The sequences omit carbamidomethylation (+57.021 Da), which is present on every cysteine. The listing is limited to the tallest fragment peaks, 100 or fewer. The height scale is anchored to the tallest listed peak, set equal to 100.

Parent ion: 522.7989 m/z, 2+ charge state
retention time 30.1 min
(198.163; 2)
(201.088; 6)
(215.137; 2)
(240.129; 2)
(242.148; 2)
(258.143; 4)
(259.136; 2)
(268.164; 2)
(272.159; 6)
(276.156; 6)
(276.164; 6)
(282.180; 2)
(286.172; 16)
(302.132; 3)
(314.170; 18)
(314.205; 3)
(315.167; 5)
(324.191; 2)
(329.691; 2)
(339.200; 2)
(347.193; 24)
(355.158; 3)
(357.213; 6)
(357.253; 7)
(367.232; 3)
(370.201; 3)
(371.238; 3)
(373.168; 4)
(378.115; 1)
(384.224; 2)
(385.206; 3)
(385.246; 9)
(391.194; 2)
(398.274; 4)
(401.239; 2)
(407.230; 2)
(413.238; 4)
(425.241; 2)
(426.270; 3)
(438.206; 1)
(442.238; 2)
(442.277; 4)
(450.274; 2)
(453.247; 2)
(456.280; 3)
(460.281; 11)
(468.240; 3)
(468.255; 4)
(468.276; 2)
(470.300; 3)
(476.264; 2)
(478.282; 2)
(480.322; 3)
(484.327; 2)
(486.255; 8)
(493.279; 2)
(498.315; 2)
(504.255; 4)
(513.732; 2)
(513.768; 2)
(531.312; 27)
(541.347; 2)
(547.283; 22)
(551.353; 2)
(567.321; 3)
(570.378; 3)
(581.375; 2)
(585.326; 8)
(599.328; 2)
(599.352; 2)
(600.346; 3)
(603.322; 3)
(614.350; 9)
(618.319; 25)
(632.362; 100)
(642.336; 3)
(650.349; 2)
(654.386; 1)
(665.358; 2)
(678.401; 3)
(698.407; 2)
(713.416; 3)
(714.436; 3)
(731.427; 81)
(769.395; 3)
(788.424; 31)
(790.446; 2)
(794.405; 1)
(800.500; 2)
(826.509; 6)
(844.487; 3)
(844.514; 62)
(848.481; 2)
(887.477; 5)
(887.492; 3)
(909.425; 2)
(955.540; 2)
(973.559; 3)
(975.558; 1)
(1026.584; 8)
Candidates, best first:
  AELVTAIAEK - 0.99
Formula: C46H81N11O16
Precursor error: -2.9 ppm
Matched intensity: 61%
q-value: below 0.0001
Protein: DNA-binding protein HU (hup, B8GX11)
Residues: 5-14
Taxon: Caulobacter vibrioides
Measured neutral mass: 1043.583 Da
Stretches of unproven order: E9-K10
Marked peaks:
- 276.16: y_2
- 347.19: y_3
- 460.28: y_4
- 531.31: y_5
- 632.36: y_6
- 731.43: y_7
- 844.51: y_8
- 973.56: y_9
- 201.09: b_2
- 314.17: b_3
- 413.24: b_4
- 585.33: b_6
- 698.41: b_7
- 258.14: y_2-H2O
- 614.35: y_6-H2O
- 713.42: y_7-H2O
- 357.21: y_7-H2O++
- 826.51: y_8-H2O
- 955.54: y_9-H2O
- 478.28: y_9-H2O++
- 567.32: b_6-H2O
- 286.17: a_3
- 385.25: a_4
- 272.16: internal VTA
- 314.21: internal LVT
- 385.21: internal AIAE
Looks chimeric with: GVVGLAGVDTR (2+), giving y_2 276.16, y_3 391.19, b_5 426.27, y_5 547.28, y_6 618.32, y_8 788.42, y_9 887.49

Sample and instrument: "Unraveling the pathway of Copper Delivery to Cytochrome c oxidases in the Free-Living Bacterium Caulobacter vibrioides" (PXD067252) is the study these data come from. Taxonomy: Caulobacter vibrioides NA1000. Conditions of this sample: strain: NA1000; material: whole cells. Cleavage enzyme: trypsin. Spectra from timsTOF Pro.